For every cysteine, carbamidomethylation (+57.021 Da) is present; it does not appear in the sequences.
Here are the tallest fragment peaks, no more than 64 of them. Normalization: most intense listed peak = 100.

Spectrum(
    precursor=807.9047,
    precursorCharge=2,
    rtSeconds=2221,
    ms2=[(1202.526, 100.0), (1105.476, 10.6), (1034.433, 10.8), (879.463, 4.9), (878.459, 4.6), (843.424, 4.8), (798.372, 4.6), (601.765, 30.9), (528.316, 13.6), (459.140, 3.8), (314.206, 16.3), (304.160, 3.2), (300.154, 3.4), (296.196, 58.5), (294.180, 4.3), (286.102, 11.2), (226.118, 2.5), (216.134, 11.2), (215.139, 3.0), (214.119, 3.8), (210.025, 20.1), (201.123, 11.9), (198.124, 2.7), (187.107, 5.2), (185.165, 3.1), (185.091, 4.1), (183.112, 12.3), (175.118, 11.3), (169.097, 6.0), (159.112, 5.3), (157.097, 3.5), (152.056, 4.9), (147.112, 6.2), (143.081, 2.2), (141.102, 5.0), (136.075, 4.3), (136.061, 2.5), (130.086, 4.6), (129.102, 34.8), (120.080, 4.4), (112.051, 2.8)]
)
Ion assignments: y1 175.118 | y2 304.160 | y9 1034.433 | y10 1105.476 | y11 1202.526 | y11²⁺ 601.765 | b2 201.123 | b3 314.206 | b2-H2O 183.112 | b3-H2O 296.196 | b9-NH3 878.459 | int. PA-CO 141.102 | int. PA 169.097 | int. TL 215.139 | int. PAG 226.118 | b9-NH3+i 879.463
Best hit: VTLVPAGQEASEEER (0.99)
Calculated monoisotopic mass: 1613.7897 Da
Precursor mass error: +3.2 ppm
Share of listed intensity explained: 63%
Bond coverage: 7 of 14
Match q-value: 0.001
Measured neutral mass: 1613.795 Da
Residues whose order the peaks leave open: V1-T2, G7-E13

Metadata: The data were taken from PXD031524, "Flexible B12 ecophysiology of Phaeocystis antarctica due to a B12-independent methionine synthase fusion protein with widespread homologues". The origin of the sample is Phaeocystis antarctica. Protease: trypsin. Instrument for these spectra: Q Exactive.